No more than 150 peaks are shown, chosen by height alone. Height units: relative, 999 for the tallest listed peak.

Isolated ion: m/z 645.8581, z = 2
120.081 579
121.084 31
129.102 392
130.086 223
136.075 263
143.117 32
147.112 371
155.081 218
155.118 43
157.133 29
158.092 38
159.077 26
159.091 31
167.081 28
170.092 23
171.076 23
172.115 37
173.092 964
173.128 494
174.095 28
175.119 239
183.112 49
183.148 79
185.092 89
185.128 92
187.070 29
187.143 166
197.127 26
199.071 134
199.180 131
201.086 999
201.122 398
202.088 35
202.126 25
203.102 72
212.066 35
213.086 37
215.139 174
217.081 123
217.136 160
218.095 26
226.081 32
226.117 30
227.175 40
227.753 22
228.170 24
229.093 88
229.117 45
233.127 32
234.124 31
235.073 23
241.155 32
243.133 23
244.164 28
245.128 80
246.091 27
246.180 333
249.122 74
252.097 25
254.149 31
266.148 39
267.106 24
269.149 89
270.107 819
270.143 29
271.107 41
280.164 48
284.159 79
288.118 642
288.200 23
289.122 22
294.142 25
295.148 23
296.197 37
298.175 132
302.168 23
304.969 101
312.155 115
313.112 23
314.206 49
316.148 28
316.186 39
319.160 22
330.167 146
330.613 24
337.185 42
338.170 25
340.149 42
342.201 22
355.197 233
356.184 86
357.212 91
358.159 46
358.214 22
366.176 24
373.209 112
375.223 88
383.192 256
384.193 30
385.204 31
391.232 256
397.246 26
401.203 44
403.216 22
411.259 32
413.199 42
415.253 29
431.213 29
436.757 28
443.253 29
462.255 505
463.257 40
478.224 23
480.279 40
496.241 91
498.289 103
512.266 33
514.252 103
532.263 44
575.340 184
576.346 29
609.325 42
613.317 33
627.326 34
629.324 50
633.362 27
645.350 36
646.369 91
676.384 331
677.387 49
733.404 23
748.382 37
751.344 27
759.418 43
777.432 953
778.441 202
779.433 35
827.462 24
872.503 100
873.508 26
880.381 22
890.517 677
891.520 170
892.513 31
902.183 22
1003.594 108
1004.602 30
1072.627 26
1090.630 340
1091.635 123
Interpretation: AESLLTTISEVK, probability 99%
Calculated monoisotopic mass: 1289.7078 Da
Matched intensity: 70%
Bond coverage: 10 of 11
Protein match: RPA-related protein RADX (Radx, Q8C779)
Protein's organism: Mus musculus
Assigned peaks:
y1-H2O: 129.102
y1-NH3: 130.086
y1: 147.112
a2: 173.092
internal SL-CO: 173.128
a2 iso1: 174.095
internal SL-H2O: 183.112
internal TT-H2O: 185.092
internal LT-CO: 187.143
internal LT-H2O: 197.127
internal ES-H2O: 199.071
internal LL-CO: 199.180
b2: 201.086
internal SL: 201.122
b2 iso1: 202.088
internal SL iso1: 202.126
internal TT: 203.102
internal LT: 215.139
internal ES: 217.081
internal LL: 227.175
y2-H2O: 228.170
internal EV: 229.117
y2: 246.180
b3-H2O: 270.107
internal TIS-H2O: 284.159
b3: 288.118
b3 iso1: 289.122
internal SLL-H2O: 296.197
internal LTT-H2O: 298.175
internal TIS: 302.168
internal ESL-H2O: 312.155
internal SLL: 314.206
internal SEV: 316.148
internal LTT: 316.186
internal ESL: 330.167
y3-H2O: 357.212
y3-H2O iso1: 358.214
a4: 373.209
y3: 375.223
b4-H2O: 383.192
b4-H2O iso1: 384.193
b4: 401.203
internal TTIS: 403.216
internal SLLT: 415.253
internal TISE: 431.213
y8-H2O++: 436.757
y4: 462.255
y4 iso1: 463.257
y5: 575.340
y5 iso1: 576.346
y6: 676.384
y6 iso1: 677.387
y7-H2O: 759.418
y7: 777.432
y7 iso1: 778.441
y8-H2O: 872.503
y8-H2O iso1: 873.508
y8: 890.517
y8 iso1: 891.520
y9: 1003.594
y9 iso1: 1004.602
y10-H2O: 1072.627
y10: 1090.630
y10 iso1: 1091.635

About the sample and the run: The sample was prepared from Mus musculus. Sample details: material: male germ cells; fraction: fraction 2. Proteolytic enzyme: trypsin. The peptide ions were fragmented by HCD; the mass spectrometer was Q Exactive HF.